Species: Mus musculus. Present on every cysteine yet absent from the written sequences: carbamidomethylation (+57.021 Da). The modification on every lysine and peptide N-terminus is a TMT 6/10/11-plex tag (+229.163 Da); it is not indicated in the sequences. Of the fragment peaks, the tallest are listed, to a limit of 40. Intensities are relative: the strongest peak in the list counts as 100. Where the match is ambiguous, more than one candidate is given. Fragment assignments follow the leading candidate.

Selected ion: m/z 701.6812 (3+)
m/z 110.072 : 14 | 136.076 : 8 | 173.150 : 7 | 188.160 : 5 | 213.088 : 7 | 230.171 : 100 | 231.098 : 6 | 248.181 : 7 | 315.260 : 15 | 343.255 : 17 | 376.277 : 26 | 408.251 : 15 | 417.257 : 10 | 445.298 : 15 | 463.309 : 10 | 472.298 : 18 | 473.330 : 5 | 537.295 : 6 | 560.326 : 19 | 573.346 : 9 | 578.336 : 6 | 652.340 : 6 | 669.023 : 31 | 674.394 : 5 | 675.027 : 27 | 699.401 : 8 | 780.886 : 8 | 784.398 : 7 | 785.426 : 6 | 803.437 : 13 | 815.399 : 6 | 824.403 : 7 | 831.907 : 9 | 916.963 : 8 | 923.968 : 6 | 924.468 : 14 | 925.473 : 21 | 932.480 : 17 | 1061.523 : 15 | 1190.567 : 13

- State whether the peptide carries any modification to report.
  Yes; deamidation on Q4, deamidation on Q6 and phosphorylation on S12.

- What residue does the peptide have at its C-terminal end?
  K, that is, lysine.

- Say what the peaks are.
  376.277  y1 +K
343.255  b1 +I
472.298  b2 +E
573.346  b3 +T
803.437  b5 +Q[Deamidated]T
932.480  b6 +Q[Deamidated]
1061.523  b7 +E
1190.567  b8 +E
780.886  b11++ +VRD
445.298  y2-H3PO4
560.326  y3-H3PO4
408.251  y5-H3PO4++
537.295  y7-H3PO4++
652.340  y9-H3PO4++
831.907  y12-H3PO4++
785.426  b5-H2O
815.399  b12-H3PO4++
315.260  a1
669.023  precursor-H3PO4+++
213.088  internal ET-H2O
231.098  internal ET
230.171  cleaved tag

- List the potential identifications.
  IETQ[Deamidated]TQ[Deamidated]EEVRDS[Phospho]K - 99%

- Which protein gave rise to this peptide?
  Secretogranin-2 (Scg2, Q03517), residues 259 to 271.

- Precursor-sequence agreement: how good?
  Since the calculated m/z is 701.6801, the error works out to +1.5 ppm.

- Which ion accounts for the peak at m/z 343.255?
  The ion b1 gives the peak at m/z 343.255; it corresponds to the first residue (I), charge 1+.

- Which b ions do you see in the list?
  b1, b2, b3, b5, b6, b7, b8 and b11.